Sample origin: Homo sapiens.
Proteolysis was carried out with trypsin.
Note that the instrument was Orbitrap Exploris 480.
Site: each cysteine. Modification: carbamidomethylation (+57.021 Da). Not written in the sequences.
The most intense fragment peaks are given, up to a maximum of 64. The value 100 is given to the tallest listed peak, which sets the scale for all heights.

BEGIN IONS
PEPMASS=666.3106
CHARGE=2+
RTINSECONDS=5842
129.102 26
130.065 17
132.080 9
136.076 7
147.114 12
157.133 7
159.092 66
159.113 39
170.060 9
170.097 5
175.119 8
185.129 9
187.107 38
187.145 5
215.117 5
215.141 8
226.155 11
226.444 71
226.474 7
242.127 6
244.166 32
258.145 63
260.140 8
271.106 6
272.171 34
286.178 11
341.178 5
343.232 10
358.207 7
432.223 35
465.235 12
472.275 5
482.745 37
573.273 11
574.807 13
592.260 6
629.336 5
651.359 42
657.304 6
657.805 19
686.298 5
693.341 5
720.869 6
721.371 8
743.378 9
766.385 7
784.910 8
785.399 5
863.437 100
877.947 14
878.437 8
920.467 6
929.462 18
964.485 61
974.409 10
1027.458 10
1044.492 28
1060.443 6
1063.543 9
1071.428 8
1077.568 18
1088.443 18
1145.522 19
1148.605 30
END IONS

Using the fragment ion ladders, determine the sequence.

The 2+ precursor at m/z 666.3106 corresponds to a neutral mass of 1330.607 Da.

y series (read from the C-terminus; start 19.018, water plus a proton):
y1 147.114: +128.096 = K
y2 244.166: +97.052 = P
y3 358.207: +114.041 = N
y5 629.336: +271.129 = maybe D + R; order not shown
y6 743.378: +114.042 = N
y7 929.462: +186.084 = W
y8 1044.492: +115.030 = D
y9 1145.522: +101.030 = T
Difference between MH+ and the last y ion: 186.09 = W

Take a proton (1.007) as the start and read the b series from the N-terminus:
b? 974.409: +973.402 = a stretch of undetermined residues
b? 1088.443: +114.034 = N
Interval from the last b ion to the full peptide (MH+ less H2O): 225.16 = maybe K + P; order not shown

Combined: WTDWN[271.129 Da]NPK. These steps give only the mass of each gap.

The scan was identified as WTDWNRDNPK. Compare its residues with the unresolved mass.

Gap 271.129 -> RD (271.128)
The peptide's calculated mass is 1330.605 Da.

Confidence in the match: very strong
Ion assignments: {"159.092": "Imm-W", "244.166": "y2+", "1044.492": "y8+", "129.102": "y1-H2O+", "1145.522": "y9+", "657.805": "parent-NH3++", "1088.443": "b8+", "929.462": "y7+", "465.235": "y7++", "147.114": "y1+", "226.155": "y2-H2O+", "573.273": "y9++", "1027.458": "y8-NH3+", "974.409": "b7+", "743.378": "y6+", "1071.428": "b8-NH3+", "260.140": "a2+", "358.207": "y3+", "657.304": "parent-H2O++", "629.336": "y5+", "341.178": "y3-NH3+"}